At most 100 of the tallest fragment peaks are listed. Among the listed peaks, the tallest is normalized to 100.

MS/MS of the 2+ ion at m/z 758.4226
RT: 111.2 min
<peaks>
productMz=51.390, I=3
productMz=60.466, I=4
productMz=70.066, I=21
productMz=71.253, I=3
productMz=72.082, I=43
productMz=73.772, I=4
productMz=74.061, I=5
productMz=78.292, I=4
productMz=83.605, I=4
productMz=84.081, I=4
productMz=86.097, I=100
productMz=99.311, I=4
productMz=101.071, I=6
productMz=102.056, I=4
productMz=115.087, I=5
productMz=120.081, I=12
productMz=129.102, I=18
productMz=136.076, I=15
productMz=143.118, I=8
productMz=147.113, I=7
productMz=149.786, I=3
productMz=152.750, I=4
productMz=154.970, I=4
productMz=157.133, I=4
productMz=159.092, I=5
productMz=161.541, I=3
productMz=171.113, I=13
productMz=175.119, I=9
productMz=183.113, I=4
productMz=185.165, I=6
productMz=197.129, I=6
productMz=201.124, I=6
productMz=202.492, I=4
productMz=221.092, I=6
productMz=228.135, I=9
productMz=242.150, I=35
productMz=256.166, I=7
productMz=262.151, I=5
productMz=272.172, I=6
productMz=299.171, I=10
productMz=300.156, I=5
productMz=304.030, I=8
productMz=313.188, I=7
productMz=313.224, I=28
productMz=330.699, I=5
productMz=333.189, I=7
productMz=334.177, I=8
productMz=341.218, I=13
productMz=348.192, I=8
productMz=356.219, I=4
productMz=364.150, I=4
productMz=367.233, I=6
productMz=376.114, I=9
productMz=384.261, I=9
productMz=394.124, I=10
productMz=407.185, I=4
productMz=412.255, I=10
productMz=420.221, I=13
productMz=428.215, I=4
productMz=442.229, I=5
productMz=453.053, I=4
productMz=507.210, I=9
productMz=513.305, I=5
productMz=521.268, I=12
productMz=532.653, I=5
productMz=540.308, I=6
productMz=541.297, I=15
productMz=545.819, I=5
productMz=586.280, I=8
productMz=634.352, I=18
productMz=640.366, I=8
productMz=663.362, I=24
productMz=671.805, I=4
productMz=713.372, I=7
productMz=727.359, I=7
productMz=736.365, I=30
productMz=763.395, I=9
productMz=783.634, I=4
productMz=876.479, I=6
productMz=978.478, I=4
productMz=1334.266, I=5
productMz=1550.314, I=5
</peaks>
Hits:
* LGAVAEVLELTSASR (prob. 99%)
Modified residues: none | Chemical formula: C65H114N18O23 | Monoisotopic mass: 1514.8304 Da | Error: +0.1 ppm | Explained intensity: 51% | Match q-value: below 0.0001 | Neutral mass: 1514.831 Da | Residues the ladder does not order: L1-G2
Peak assignments:
72.082	Imm-V
74.061	Imm-T
86.097	Imm-L/I
102.056	Imm-E
143.118	a2
171.113	b2
175.119	y1
228.135	internal GAV
242.150	b3
262.151	y2
299.171	internal GAVA
300.156	internal VAE
313.224	a4
333.189	y3
341.218	b4
356.219	internal LEL
384.261	a5
412.255	b5
420.221	y4
513.305	a6
521.268	y5
541.297	b6
634.352	y6
640.366	b7
763.395	y7
876.479	y8

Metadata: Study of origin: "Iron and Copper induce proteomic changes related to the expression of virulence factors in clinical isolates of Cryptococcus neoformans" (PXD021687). Derived from Cryptococcus neoformans VNI. Cells were broken by bead beating in lysis buffer and the cytoplasmic extract was cleaned on a concentrator gel. Proteins were reduced, alkylated and digested in-gel with trypsin. Label-free nanoLC-MS/MS was run on an EASY-nLC1000 with a Q Exactive HF. Recorded for this sample: strain: clinical isolate 2807 (VNI); material: cytoplasmic protein extract of yeast cells; medium: minimal medium. Protein cleavage by trypsin. The instrument used was Q Exactive HF.